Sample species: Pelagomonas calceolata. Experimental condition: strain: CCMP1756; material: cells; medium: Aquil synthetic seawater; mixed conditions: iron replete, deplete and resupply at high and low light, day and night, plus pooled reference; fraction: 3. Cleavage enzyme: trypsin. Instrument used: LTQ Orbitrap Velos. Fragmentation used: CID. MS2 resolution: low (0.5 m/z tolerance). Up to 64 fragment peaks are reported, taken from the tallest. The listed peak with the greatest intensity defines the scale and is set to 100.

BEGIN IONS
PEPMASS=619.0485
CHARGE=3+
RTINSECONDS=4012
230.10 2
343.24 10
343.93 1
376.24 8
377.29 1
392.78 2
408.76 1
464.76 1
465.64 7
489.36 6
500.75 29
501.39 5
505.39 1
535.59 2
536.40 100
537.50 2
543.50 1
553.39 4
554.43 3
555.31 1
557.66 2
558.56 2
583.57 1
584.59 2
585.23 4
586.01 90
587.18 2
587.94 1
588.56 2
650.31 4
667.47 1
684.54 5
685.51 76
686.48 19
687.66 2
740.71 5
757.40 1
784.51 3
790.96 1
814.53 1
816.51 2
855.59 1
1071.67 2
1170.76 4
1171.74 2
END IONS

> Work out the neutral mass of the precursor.
From (m/z − 1.00728) × 3 we get 1854.124 Da.

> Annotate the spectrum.
y_1 = 376.24, y_2 = 489.36, y_3 = 588.56, y_4 = 685.51, y_4^2 = 343.24, y_5 = 784.51, b_7^2 = 465.64, b_8^2 = 500.75, b_9^2 = 536.40, b_10 = 1170.76, b_10^2 = 586.01, b_13^2 = 740.71, y_1 isotope = 377.29, y_4 isotope = 686.48, b_10 isotope = 1171.74

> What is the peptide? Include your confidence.
[+229.1629]-SDAEALIAAVPVIK[+229.1629] - 0.99

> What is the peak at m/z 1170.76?
Ion b_10 is the peak at m/z 1170.76: the first 10 residues (SDAEALIAAV), charge 1+.

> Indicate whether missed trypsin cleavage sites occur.
Count: 0.

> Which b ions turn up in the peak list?
b7, b8, b9, b10 and b13.

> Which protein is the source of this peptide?
Zinc finger CHCC-type domain-containing protein (PCAL00307_LOCUS20082, A0A7S4A5X1), residues 124 to 137.